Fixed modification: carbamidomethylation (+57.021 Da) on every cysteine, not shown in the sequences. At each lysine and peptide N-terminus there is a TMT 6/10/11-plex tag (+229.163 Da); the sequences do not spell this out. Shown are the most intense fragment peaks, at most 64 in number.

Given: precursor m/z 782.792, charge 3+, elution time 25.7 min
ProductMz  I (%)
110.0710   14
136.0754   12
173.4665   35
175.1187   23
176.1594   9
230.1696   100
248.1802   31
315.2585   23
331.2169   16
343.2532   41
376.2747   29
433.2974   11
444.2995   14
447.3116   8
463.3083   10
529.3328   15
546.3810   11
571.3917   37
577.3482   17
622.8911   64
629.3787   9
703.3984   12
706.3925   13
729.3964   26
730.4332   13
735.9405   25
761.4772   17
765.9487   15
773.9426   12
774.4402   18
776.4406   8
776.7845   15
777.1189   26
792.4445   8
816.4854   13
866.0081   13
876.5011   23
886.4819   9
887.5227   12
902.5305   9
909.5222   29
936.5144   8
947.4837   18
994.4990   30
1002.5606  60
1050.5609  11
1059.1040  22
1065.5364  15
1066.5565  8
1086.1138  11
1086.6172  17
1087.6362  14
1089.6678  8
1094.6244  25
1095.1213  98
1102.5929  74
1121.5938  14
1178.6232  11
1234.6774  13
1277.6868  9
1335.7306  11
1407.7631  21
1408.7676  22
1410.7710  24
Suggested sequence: IWSSIAKPEGLENSK, very high, 99%
Calculated mass: 2345.3563 Da
Explained intensity: 46%
Bonds covered: 12 of 14
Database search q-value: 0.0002
Residues the ladder does not order: P8-E9, G10-L11
Assigned peaks:
376.2747: y1
463.3083: y2
577.3482: y3
706.3925: y4
876.5011: y6
1102.5929: y8
730.4332: y9++
765.9487: y10++
866.0081: y12++
909.5222: y13++
1002.5606: y14++
343.2532: b1
529.3328: b2
703.3984: b4
816.4854: b5
887.5227: b6
622.8911: b7++
735.9405: b9++
315.2585: a1
776.7845: p-H2O+++
777.1189: p-NH3+++
230.1696: whole tag

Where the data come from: Origin (species): Thermochaetoides thermophila. Sample details: strain: CGMCC 3.17990; material: mycelium; medium: CCM medium; time: 3 days growth; temperature: 30, 50 and 55 °C mixed in one TMT set; fraction: 15. Protease: trypsin. Instrument = Q Exactive Plus; fragmentation = HCD.